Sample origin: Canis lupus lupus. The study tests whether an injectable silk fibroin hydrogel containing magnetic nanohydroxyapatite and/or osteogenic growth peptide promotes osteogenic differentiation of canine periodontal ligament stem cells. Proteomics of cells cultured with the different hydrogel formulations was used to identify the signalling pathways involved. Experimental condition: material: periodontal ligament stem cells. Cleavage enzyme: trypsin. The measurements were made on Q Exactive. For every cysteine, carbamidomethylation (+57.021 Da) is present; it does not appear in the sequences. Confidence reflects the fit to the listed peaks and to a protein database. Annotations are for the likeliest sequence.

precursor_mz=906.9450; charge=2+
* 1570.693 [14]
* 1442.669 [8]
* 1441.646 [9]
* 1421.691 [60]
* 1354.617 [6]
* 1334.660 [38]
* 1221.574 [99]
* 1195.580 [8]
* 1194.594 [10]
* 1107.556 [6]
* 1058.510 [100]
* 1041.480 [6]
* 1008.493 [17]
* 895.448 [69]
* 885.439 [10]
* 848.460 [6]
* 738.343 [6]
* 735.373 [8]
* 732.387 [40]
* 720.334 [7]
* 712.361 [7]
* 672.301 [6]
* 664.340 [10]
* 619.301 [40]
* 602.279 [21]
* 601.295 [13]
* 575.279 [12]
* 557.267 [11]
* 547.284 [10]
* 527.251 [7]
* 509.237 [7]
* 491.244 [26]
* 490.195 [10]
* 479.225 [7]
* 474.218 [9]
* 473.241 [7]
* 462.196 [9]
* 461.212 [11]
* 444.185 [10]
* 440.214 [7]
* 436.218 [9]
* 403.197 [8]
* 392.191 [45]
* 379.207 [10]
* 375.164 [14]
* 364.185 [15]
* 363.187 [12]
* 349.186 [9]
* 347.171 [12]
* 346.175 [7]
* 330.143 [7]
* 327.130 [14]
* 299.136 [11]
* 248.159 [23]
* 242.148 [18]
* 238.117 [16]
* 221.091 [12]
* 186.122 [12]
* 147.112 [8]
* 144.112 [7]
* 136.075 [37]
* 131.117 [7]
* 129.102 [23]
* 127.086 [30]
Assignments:
147.112 → y1
248.159 → y2
363.187 → y3
491.244 → y4
619.301 → y5
732.387 → y6
895.448 → y7
1058.510 → y8
1221.574 → y9
1334.660 → y10
1421.691 → y11
221.091 → b2
392.191 → b3
479.225 → b4
129.102 → y1-H2O
474.218 → y4-NH3
601.295 → y5-H2O
602.279 → y5-NH3
1041.480 → y8-NH3
375.164 → b3-NH3
461.212 → b4-H2O
462.196 → b4-NH3
575.279 → b5-NH3
738.343 → b6-NH3
242.148 → internal IQ
299.136 → internal YY-CO
327.130 → internal YY
346.175 → internal SLY-H2O
364.185 → internal SLY
440.214 → internal LYY
490.195 → internal YYY
527.251 → internal SLYY
136.075 → imm(Y)
Leading candidate: YGK[+43.0058]SLYYYIQQDTK
Certainty: 90%
Runners-up: none in contention
Modifications: carbamylation on K3
Error: +1.3 ppm
Bonds covered: 12 of 13
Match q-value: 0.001
Neutral mass: 1811.875 Da